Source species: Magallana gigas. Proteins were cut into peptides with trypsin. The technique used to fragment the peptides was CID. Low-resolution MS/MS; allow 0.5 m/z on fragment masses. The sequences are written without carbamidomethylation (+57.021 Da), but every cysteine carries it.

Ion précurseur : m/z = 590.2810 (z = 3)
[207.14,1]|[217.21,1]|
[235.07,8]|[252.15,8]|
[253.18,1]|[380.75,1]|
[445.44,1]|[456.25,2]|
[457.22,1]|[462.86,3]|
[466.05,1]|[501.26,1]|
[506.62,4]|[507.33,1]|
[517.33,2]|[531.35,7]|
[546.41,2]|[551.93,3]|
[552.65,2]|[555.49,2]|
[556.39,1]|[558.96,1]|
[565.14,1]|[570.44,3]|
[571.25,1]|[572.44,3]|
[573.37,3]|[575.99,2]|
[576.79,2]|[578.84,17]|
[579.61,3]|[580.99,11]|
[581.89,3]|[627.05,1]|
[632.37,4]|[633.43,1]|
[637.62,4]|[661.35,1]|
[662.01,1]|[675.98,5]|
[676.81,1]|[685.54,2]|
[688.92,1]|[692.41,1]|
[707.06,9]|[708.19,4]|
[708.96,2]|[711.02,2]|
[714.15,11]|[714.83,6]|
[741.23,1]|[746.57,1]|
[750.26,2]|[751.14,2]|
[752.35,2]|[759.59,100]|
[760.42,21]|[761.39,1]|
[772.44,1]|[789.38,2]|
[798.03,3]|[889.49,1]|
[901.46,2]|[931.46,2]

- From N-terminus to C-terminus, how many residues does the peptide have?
  The peptide has 15 residues.

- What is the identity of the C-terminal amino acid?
  Arginine, i.e. R.

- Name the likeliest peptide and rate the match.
  NHPVMETAEKDVQDR
Probability: 99%
Also possible: none

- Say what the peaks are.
  759.59 is y13²⁺, 252.15 is b2, 235.07 is b2-NH3, 531.35 is y9²⁺, 632.37 is y5, 798.03 is b14²⁺, 517.33 is y4, 711.02 is y12²⁺, 633.43 is y5 13C

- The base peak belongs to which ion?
  The peak at m/z 759.59 is the ion y13²⁺, which here means the last 13 residues (PVMETAEKDVQDR), charge 2+.